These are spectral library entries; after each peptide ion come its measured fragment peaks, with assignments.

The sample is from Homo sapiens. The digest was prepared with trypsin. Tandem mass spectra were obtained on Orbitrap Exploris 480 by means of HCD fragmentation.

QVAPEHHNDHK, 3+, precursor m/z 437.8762
110.071 682 immonium H
129.102 655 y_1-H2O
130.087 156 y_1-NH3
136.076 326
141.066 122
147.113 252 y_1
159.077 179
173.093 187
175.119 366
182.129 231
183.113 517
185.165 152
187.071 144
200.140 157 a_2
201.087 242
209.093 138
210.125 133 b_2-H2O
232.141 325
265.119 160
266.164 236 y_2-H2O
284.173 398 y_2
303.176 124
303.215 999
338.823 125
347.168 338
381.140 196
381.677 129
389.251 176
394.184 207 y_6++
399.206 118
411.691 165
418.242 967
420.203 239
425.872 325
429.210 854
429.706 201
431.543 126
431.877 724 precursor-H2O+++
460.252 224
498.226 315 y_8-H2O++
505.726 245 b_9-H2O++
507.231 739 y_8++
531.325 130
533.748 196 y_9-H2O++
534.249 266
542.752 335 y_9++
560.279 189
571.283 127
574.332 145
583.263 149 b_10++
632.289 168 y_5-H2O
650.293 387
662.273 245
673.358 221
687.321 144
689.362 303
690.344 164
730.287 257
747.363 112
762.318 118
775.391 187
779.321 256
787.363 203 y_6
804.391 122
P(correct): 99%

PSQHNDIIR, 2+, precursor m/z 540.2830
110.071 137 immonium H
120.081 108
127.140 56
157.097 150 a_2
159.092 62
175.119 240 y_1
185.092 127 b_2
227.671 65
233.425 50
288.203 75 y_2
295.140 251 b_3-H2O
313.150 179 b_3
335.145 55 int SQH-H2O
353.157 54 int SQH
359.306 50
384.213 431 y_6++
401.287 284 y_3
422.215 126 a_4
439.233 382 y_7-H2O++
439.730 461 y_7-NH3++
448.245 74 y_7++
450.210 85 b_4
465.234 129
482.754 146 y_8-H2O++
483.250 115
487.745 125
488.238 137
488.727 62
491.756 835 y_8++
496.747 220
516.314 116 y_4
522.767 130
531.276 217 precursor-H2O++
531.772 293 precursor-NH3++
630.358 716 y_5
679.276 106 b_6
680.289 86
767.415 999 y_6
792.361 92 b_7
878.455 101 y_7-NH3
895.470 214 y_7
965.492 118
975.461 66
982.507 396 y_8
992.489 95
993.465 99
P(correct): 99%

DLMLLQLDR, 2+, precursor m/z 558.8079
120.081 140
129.102 58
136.076 161
141.103 52
147.113 37
159.092 26
175.119 208 y_1
199.181 29
200.103 25
201.123 961 a_2
217.137 185 int LM-CO
227.674 57
228.136 24
229.118 735 b_2
242.149 32 int LQ
245.130 76 int LM
260.198 30
263.139 64
290.146 55 y_2
299.135 25
315.138 84
322.691 27 y_5++
342.200 40
360.158 389 b_3
386.207 26 y_3-NH3
393.224 89
403.230 127 y_3
444.754 43 y_7++
459.309 23
466.676 25
473.243 98 b_4
508.257 105
509.252 33
513.279 31 y_4-H2O
514.267 42 y_4-NH3
531.289 456 y_4
566.810 26
573.275 27
609.339 36
621.338 50
627.344 23 y_5-NH3
629.755 32
638.274 26
644.372 999 y_5
647.335 28
660.291 26
679.311 33
686.359 29
688.297 39
692.357 27
710.994 42
711.324 91
711.663 26
740.451 23
757.456 903 y_6
757.622 44
772.477 84
773.476 157
774.474 158
784.385 47
880.409 28
886.562 59
887.561 79
888.496 679 y_7
P(correct): 99%

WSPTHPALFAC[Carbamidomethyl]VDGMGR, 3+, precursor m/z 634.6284
110.071 404 immonium H
120.081 876 immonium F
129.102 395
130.065 486
132.081 188
133.043 292 immonium C(cam)
136.076 181
156.081 125
159.091 871 immonium W
169.097 130 int PA
170.060 182
175.119 137 y_1
183.148 114
227.686 129
228.113 118
246.124 232 a_2
257.092 379
274.120 350 b_2
292.169 96
336.168 169 int PTH
366.679 121
420.201 907 y_4
439.235 110
445.732 90 b_8++
463.235 99
535.228 999 y_5
564.254 90
577.736 134
609.282 106 b_5
617.339 228 int PTHPAL
625.822 331
626.323 721
647.298 107 y_12++
647.809 145
675.328 98 b_12-H2O++
706.828 185 y_13-H2O++
715.837 175 y_13++
731.387 161
760.339 107
764.412 120
778.915 491
788.424 99
794.323 746 y_7
804.927 202
814.429 295
814.903 587 y_15++
815.388 437
835.448 108
858.402 362 y_16++
865.358 636 y_8
873.428 322
891.458 110
1012.426 374 y_9
1020.483 139
1037.520 152 b_9
1091.531 184
1092.518 119
1108.570 132 b_10
1125.527 178 y_10
1196.559 108 y_11
1250.649 133
1251.645 348
1252.625 128
1293.602 802 y_12
P(correct): 99%